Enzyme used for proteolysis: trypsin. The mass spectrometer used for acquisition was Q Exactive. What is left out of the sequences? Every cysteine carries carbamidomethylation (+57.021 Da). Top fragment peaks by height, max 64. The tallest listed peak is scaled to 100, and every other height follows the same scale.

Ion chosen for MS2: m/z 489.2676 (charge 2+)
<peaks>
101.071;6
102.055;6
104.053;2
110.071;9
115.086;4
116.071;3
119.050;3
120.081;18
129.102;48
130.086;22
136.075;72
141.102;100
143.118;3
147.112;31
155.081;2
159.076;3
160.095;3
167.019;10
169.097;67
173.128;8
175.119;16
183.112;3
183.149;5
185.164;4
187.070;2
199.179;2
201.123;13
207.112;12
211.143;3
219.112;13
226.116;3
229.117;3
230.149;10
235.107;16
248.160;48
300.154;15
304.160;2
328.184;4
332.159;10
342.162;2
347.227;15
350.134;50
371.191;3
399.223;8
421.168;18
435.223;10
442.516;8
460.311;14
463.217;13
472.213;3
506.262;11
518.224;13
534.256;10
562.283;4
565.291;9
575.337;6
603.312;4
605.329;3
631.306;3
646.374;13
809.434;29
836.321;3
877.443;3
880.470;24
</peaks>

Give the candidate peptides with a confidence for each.
PAYADLVTK
Certainty: high
Other possibilities: none in contention

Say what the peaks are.
147.11 y1, 248.16 y2, 347.23 y3, 460.31 y4, 575.34 y5, 646.37 y6, 809.43 y7, 880.47 y8, 169.10 b2, 332.16 b3, 518.22 b5, 631.31 b6, 129.10 y1-H2O, 130.09 y1-NH3, 230.15 y2-H2O, 141.10 a2, 603.31 a6, 159.08 internal AD-CO, 173.13 internal VT-CO, 183.11 internal VT-H2O, 187.07 internal AD, 201.12 internal VT, 207.11 internal AY-CO, 229.12 internal DL, 235.11 internal AY, 300.15 internal ADL, 328.18 internal DLV, 350.13 internal YAD, 399.22 internal ADLV, 421.17 internal AYAD, 463.22 internal YADL, 136.08 imm Y